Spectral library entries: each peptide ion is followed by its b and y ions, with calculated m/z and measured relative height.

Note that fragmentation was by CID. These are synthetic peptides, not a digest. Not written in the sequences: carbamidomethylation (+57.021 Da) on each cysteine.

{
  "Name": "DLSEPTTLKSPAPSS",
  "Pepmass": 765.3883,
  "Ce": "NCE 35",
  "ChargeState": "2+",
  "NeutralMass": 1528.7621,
  "ions": {"229.118": [0.03, "b2"], "290.135": [0.30, "y3"], "316.150": [0.03, "b3"], "361.172": [0.02, "y4"], "444.245": [0.01, "y9++"], "445.193": [0.08, "b4"], "458.225": [0.10, "y5"], "493.264": [0.01, "b9++"], "542.246": [0.01, "b5"], "543.295": [0.29, "y11++"], "545.257": [0.15, "y6"], "585.306": [0.01, "b11++"], "607.817": [0.05, "y12++"], "620.825": [0.02, "b12++"], "643.293": [0.03, "b6"], "651.333": [0.20, "y13++"], "669.351": [0.02, "b13++"], "673.352": [0.48, "y7"], "707.875": [0.09, "y14++"], "712.867": [0.17, "b14++"], "744.341": [0.11, "b7"], "786.436": [0.17, "y8"], "857.425": [0.25, "b8"], "887.483": [0.09, "y9"], "985.520": [0.06, "b9"], "988.531": [0.04, "y10"], "1072.552": [0.16, "b10"], "1085.584": [1.00, "y11"], "1169.605": [0.02, "b11"], "1214.626": [0.02, "y12"], "1240.642": [0.72, "b12"], "1301.658": [0.02, "y13"], "1337.695": [0.01, "b13"]}
}

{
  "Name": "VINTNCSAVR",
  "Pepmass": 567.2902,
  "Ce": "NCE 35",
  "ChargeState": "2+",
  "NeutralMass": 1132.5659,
  "ions": {"175.119": [0.04, "y1"], "213.160": [0.18, "b2"], "274.187": [0.06, "y2"], "296.647": [0.01, "y5++"], "327.203": [0.09, "b3"], "345.224": [0.05, "y3"], "353.669": [0.01, "y6++"], "404.193": [0.01, "y7++"], "428.250": [0.07, "b4"], "432.257": [0.11, "y4"], "461.214": [0.60, "y8++"], "517.756": [0.13, "y9++"], "542.293": [0.07, "b5"], "592.287": [0.22, "y5"], "702.324": [0.03, "b6"], "706.330": [0.27, "y6"], "789.356": [0.02, "b7"], "807.378": [0.28, "y7"], "860.393": [0.03, "b8"], "921.421": [1.00, "y8"], "959.461": [0.08, "b9"], "1034.505": [0.01, "y9"]}
}

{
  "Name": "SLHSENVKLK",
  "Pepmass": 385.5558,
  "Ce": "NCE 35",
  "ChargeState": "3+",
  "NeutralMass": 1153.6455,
  "ions": {"147.113": [0.07, "y1"], "169.595": [0.01, "b3++"], "201.123": [0.14, "b2"], "213.111": [0.02, "b4++"], "244.184": [0.03, "y4++"], "260.197": [0.09, "y2"], "277.632": [0.03, "b5++"], "301.205": [0.09, "y5++"], "338.182": [0.10, "b3"], "365.727": [0.04, "y6++"], "388.292": [0.02, "y3"], "409.243": [0.25, "y7++"], "425.214": [0.03, "b4"], "448.235": [0.04, "b8++"], "477.772": [1.00, "y8++"], "487.360": [0.07, "y4"], "504.777": [0.08, "b9++"], "534.314": [0.06, "y9++"], "554.257": [0.03, "b5"], "601.403": [0.05, "y5"], "668.300": [0.05, "b6"], "730.446": [0.02, "y6"], "767.368": [0.02, "b7"], "817.478": [0.03, "y7"], "895.463": [0.01, "b8"]}
}